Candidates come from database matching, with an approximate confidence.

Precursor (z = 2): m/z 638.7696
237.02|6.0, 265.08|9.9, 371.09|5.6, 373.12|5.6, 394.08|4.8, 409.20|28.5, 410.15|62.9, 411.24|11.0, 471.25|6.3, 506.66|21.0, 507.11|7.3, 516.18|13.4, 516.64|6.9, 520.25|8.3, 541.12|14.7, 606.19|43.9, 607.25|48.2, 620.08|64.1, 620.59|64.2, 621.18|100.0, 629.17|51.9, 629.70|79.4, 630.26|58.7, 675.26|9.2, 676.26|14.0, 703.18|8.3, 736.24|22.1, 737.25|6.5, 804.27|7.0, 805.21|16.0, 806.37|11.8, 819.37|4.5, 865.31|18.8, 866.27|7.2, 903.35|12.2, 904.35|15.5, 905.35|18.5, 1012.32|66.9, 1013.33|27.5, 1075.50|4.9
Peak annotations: 520.25 y5+, 607.25 y6+, 736.24 y7+, 865.31 y8+, 1012.32 y9+, 506.66 y9++, 265.08 b2+, 541.12 b4+, 394.08 b3-H2O+, 237.02 a2+, 629.70 precursor-H2O++, 737.25 y7+ iso1, 866.27 y8+ iso1, 1013.33 y9+ iso1
Sequence: YTFEESSNGDK
ID confidence: very high, 99%
Modified residues: none
Molecular formula: C54H77N13O23
Monoisotopic mass: 1275.5255 Da
Mass error: -0.7 ppm
Source protein: Ribosomal RNA-processing protein 9 (RRP9, Q06506)
Position in protein: 170-180
Order not shown by the fragments: Y1-T2, S7-K11

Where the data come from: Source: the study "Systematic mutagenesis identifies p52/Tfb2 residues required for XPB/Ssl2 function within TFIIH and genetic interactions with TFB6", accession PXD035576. The sample analysed here came from Saccharomyces cerevisiae. Sample conditions: material: Rad3-protein A immunoprecipitate (TFIIH) from whole-cell extract; medium: CSM minus leucine; extract: IgG pull-down, TEV elution, trypsin digest. Proteolytic enzyme: trypsin. Instrument | Orbitrap Eclipse. Fragment m/z values are accurate only to about 0.5.